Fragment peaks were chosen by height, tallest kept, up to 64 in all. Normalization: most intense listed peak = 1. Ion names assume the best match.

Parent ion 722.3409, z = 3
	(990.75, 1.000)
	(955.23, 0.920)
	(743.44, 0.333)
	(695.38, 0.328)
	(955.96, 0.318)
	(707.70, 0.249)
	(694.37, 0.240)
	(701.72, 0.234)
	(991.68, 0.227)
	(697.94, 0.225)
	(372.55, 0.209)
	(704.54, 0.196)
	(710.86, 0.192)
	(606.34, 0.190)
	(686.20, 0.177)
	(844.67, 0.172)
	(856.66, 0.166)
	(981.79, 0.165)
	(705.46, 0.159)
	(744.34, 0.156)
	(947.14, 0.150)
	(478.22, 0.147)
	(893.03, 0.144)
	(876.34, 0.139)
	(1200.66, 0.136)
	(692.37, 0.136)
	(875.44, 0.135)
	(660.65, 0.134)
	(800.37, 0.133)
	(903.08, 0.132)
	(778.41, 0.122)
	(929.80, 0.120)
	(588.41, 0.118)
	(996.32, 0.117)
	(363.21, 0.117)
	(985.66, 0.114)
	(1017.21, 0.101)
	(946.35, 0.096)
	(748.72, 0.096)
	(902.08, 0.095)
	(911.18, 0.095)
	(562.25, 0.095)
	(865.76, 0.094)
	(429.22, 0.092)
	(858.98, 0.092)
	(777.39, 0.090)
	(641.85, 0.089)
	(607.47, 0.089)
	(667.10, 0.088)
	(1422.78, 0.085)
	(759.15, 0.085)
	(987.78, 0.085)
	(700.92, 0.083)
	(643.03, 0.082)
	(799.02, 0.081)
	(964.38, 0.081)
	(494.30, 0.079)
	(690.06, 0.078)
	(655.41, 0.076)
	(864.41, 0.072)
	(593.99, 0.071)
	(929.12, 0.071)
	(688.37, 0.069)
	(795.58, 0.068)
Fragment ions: 363.21 y3 +TSR; 478.22 y4 +D; 606.34 y5 +K; 743.44 y6 +H; 856.66 y7 +L; 985.66 y8 +E; 1200.66 y10 +SQ; 955.23 y16^2; 990.75 y17^2 +A; 777.39 b6; 864.41 b7 +S; 655.41 b11^2; 1422.78 b12 +L; 844.67 b14^2 +HK; 902.08 b15^2 +D; 996.32 b17^2 +TS; 893.03 b15-18^2; 607.47 y5 iso1
Interpretation: (+57.02)-KAC(+57.02)C(+57.02)TVSTSQELHKDTSR, 0.55; or K(+57.02)AC(+57.02)C(+57.02)TVSTSQELHKDTSR, 0.35
Observed mass: 2164.001 Da

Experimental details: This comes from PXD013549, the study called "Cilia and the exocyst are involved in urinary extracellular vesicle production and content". Organism of origin: Canis lupus familiaris. Recorded for this sample: strain: MDCK; material: extracellular vesicles from conditioned medium; medium: MEM with 5% exosome-depleted FBS; extract: ultracentrifugation pellet, tryptic digest. Proteins were digested with trypsin. Data were collected on LTQ Orbitrap Elite. MS2 resolution: low (0.5 m/z tolerance).